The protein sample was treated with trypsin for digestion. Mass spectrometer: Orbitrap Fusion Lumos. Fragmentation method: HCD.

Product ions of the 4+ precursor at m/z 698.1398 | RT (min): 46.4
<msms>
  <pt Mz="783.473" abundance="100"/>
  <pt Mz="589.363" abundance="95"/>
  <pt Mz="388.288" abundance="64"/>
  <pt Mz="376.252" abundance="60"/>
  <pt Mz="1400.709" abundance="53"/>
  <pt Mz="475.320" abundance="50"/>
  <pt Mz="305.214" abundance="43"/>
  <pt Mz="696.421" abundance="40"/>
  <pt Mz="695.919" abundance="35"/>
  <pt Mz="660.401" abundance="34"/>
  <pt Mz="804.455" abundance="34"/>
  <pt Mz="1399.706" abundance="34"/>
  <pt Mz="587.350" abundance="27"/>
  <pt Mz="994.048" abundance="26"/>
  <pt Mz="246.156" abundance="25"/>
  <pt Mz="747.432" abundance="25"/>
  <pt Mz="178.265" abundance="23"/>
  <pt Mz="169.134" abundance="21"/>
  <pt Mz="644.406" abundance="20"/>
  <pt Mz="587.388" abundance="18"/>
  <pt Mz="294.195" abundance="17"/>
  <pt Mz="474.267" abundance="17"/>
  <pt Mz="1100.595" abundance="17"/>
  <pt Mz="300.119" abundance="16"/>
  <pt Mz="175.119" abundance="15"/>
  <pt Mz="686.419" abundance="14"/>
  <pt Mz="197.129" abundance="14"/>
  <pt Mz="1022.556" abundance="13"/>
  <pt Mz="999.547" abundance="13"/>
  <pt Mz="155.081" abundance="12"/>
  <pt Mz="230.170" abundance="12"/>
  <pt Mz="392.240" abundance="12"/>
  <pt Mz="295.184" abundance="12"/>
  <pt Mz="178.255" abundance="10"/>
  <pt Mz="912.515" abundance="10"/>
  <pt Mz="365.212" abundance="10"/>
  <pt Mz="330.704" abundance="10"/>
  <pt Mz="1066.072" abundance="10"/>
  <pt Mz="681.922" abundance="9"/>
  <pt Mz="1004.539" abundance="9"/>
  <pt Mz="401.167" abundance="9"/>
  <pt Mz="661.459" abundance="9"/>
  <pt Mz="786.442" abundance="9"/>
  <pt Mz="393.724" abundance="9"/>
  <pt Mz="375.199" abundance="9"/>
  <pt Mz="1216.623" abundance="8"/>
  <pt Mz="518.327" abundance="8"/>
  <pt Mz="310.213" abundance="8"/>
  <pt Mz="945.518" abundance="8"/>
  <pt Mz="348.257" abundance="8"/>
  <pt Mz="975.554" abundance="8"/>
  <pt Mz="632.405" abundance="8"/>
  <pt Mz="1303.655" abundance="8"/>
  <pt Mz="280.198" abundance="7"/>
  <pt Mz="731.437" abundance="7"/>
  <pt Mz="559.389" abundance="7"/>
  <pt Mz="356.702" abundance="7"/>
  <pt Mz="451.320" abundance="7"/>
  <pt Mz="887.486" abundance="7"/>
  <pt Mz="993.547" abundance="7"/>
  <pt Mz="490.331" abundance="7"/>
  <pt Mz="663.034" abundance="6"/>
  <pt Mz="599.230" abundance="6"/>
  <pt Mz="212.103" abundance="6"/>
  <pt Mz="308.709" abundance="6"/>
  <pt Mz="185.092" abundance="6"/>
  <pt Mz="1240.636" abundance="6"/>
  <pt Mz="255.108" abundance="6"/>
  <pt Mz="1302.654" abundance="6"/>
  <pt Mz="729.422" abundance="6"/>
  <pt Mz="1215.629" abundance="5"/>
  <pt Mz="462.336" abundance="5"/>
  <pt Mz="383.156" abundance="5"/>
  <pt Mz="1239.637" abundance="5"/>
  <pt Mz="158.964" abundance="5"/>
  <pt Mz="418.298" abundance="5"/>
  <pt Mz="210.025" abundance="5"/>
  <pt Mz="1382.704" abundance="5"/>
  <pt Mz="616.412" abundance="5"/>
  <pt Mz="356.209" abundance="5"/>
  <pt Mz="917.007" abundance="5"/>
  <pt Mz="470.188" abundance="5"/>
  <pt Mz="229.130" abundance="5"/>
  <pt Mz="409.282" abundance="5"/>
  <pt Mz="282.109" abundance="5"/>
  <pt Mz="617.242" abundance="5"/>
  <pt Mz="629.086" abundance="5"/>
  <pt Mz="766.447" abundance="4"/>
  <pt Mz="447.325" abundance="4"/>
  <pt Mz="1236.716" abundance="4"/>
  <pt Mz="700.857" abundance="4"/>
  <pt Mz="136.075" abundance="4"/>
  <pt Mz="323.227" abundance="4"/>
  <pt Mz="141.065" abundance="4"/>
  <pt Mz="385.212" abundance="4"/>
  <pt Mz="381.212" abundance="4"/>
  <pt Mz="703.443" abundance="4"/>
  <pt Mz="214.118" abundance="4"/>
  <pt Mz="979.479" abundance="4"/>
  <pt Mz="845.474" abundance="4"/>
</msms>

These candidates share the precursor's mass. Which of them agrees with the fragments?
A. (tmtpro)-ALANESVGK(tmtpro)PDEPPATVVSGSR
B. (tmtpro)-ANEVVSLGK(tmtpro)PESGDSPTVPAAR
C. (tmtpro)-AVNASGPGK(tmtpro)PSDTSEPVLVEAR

C

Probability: 0.99
Matched peaks: 175.119 is y1 | 246.156 is y2 | 375.199 is y3 | 474.267 is y4 | 587.350 is y5 | 686.419 is y6 | 783.473 is y7 | 392.240 is y7^2 | 912.515 is y8 | 999.547 is y9 | 1100.595 is y10 | 1215.629 is y11 | 1302.654 is y12 | 1399.706 is y13 | 993.547 is y16^2 | 376.252 is b1 | 475.320 is b2 | 589.363 is b3 | 660.401 is b4 | 747.432 is b5 | 804.455 is b6 | 695.919 is b9^2 | 845.474 is b12^2 | 229.130 is y2-17 | 766.447 is y7-17 | 729.422 is b5-18 | 786.442 is b6-18 | 887.486 is b13-17^2 | 348.257 is a1 | 447.325 is a2 | 632.405 is a4 | 155.081 is int GP | 169.134 is int PV-28 | 185.092 is int PS | 197.129 is int PV | 212.103 is int GPG | 214.118 is int VN | 282.109 is int PSD-18 | 300.119 is int PSD | 310.213 is int PVL | 401.167 is int PSDT | 409.282 is int PVLV | 462.336 is int GK(tmtpro)-28 | 490.331 is int GK(tmtpro) | 587.388 is int PGK(tmtpro) | 617.242 is int PSDTSE | 644.406 is int GPGK(tmtpro) | 305.214 is tag ion | 696.421 is b9^2+i | 1303.655 is y12+i | 1400.709 is y13+i